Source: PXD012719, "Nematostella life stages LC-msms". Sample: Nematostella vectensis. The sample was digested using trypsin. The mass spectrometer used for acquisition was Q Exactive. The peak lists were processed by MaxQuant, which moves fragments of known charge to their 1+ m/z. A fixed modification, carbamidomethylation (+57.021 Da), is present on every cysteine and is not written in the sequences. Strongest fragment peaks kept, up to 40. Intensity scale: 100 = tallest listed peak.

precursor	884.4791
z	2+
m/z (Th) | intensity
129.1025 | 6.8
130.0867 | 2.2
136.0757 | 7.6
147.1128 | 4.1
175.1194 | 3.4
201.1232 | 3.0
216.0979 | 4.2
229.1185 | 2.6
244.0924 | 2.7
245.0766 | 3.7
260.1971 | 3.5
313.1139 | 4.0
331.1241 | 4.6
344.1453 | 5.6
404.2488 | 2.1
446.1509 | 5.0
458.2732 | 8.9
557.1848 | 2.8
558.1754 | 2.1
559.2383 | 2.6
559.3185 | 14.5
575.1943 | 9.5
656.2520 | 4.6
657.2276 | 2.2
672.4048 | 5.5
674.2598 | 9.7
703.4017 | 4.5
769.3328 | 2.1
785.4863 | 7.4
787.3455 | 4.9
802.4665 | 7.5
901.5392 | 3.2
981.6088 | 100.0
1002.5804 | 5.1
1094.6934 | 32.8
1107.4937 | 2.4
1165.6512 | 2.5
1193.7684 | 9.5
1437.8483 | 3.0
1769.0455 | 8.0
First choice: DSQDEVLPVLITPVSR (confidence 99%)
Modifications: none
Formula: C77H130N20O27
Theoretical neutral mass: 1766.9414 Da
Error: +1.3 ppm
Matched intensity: 80%
Bond coverage: 10 of 15
From protein: G-protein coupled receptors family 1 profile domain-containing protein (NEMVEDRAFT_v1g244471, A7SDA7)
Position in protein: 693-708
Protein's organism: Nematostella vectensis
Observed mass: 1766.944 Da
Residues whose order the peaks leave open: D1-Q3, P8-V9, P13-S15
Labelled peaks: [(981.6088, "y9"), (1094.6934, "y10"), (559.3185, "y5"), (674.2598, "b6"), (575.1943, "b5"), (1193.7684, "y11"), (458.2732, "y4"), (785.4863, "y7"), (344.1453, "int DEV"), (672.4048, "y6"), (446.1509, "b4"), (787.3455, "b7"), (656.2520, "b6-H2O"), (331.1241, "b3"), (216.0979, "int SQ"), (313.1139, "b3-H2O"), (245.0766, "int DE"), (175.1194, "y1"), (201.1232, "int EV-CO"), (1437.8483, "y13"), (557.1848, "b5-H2O"), (244.0924, "int QD"), (229.1185, "int EV"), (657.2276, "b6-NH3"), (769.3328, "b7-H2O")]